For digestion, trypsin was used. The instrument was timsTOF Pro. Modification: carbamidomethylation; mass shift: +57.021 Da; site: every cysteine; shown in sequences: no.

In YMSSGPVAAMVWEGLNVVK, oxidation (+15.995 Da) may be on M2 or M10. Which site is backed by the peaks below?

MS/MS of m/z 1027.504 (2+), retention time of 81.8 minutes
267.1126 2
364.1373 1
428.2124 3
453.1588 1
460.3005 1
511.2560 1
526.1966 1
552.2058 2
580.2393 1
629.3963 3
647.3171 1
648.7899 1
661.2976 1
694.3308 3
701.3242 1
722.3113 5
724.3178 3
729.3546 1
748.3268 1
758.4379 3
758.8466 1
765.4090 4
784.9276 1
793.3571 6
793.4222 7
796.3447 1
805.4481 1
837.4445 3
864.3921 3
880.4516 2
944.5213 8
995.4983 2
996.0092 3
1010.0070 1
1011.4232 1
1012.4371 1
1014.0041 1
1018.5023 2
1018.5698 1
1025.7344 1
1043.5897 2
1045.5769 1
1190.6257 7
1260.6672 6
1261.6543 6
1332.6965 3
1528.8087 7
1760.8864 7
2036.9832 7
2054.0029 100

Supporting ion data: y15^2 at 793.4222, y10 at 1190.6257 and y14 at 1528.8087. Fit: M10, not M2. Answer: M10 (YMSSGPVAAM(ox)VWEGLNVVK).

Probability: 99%
Explained peaks:
267.11	a2
364.14	b3-H2O
526.20	b5
629.40	y6
722.31	b7
758.44	y7
793.36	b8
793.42	y15^2
864.39	b9
880.45	y17^2
944.52	y8
1011.42	b10
1018.50	prec-H2O^2
1043.59	y9
1190.63	y10
1261.65	y11
1332.70	y12
1528.81	y14
2054.00	prec